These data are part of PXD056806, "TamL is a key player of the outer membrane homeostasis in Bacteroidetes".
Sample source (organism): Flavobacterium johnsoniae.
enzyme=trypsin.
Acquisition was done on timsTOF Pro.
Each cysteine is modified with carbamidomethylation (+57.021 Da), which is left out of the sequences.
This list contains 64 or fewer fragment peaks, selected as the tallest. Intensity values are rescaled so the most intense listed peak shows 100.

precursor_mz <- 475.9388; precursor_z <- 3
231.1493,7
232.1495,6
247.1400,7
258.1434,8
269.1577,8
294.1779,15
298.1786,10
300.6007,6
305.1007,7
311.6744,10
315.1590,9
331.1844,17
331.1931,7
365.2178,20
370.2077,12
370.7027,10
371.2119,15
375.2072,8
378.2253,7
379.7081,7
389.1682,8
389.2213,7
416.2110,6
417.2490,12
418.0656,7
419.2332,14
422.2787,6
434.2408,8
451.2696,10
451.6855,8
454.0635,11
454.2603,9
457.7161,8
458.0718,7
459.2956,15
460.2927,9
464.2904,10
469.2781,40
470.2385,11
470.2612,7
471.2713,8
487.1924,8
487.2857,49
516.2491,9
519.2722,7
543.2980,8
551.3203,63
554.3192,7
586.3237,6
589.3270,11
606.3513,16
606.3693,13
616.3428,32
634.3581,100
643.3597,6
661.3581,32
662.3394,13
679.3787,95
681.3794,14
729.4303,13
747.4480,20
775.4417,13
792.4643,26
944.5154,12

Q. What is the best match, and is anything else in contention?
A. KSATVFLQSVAFK (0.99)

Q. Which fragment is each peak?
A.
| m/z | ion |
|---|---|
| 258.1434 | int SVA |
| 269.1577 | b3-H2O |
| 294.1779 | y2 |
| 331.1844 | y6-H2O^2+ |
| 365.2178 | y3 |
| 370.2077 | b4-H2O |
| 389.2213 | int FLQ |
| 419.2332 | int ATVF |
| 459.2956 | a5 |
| 464.2904 | y4 |
| 469.2781 | b5-H2O |
| 470.2612 | y8^2+ |
| 487.2857 | b5 |
| 551.3203 | y5 |
| 616.3428 | b6-H2O |
| 634.3581 | b6 |
| 661.3581 | y6-H2O |
| 662.3394 | y6-NH3 |
| 679.3787 | y6 |
| 729.4303 | b7-H2O |
| 747.4480 | b7 |
| 775.4417 | y7-NH3 |
| 792.4643 | y7 |
| 944.5154 | b9-H2O |

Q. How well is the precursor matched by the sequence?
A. m/z calculated: 475.9415. Resulting error: -5.7 ppm.